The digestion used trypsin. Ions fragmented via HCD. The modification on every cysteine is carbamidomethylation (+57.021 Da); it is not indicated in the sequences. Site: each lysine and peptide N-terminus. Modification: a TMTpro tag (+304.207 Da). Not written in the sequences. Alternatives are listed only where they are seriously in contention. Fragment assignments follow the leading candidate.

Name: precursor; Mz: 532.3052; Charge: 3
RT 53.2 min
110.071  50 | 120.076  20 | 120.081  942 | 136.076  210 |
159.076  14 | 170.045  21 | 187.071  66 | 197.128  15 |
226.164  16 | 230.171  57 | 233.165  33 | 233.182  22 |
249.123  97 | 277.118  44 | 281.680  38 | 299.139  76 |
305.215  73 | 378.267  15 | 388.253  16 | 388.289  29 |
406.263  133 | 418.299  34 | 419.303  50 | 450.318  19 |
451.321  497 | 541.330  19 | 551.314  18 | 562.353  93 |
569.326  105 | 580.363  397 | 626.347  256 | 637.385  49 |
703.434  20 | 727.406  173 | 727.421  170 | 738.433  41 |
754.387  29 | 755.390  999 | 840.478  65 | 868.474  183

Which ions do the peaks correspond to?
- 120.081: Imm-F
- 136.076: Imm-Y
- 159.076: internal-GE-28
- 187.071: internal-GE
- 226.164: y1(2+)
- 249.123: internal-FE-28
- 277.118: internal-FE
- 281.680: y2-18(2+)
- 305.215: cleaved tag
- 378.267: a1
- 406.263: b1
- 451.321: y1
- 541.330: a2
- 551.314: b2-18
- 562.353: y2-18
- 569.326: b2
- 580.363: y2
- 626.347: b3
- 755.390: b4
- 840.478: a5
- 868.474: b5

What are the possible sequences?
TYGEIFEK (near certain)

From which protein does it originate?
NADH dehydrogenase [ubiquinone] 1 subunit C2 (NDUFC2, O95298), residues 107 to 114.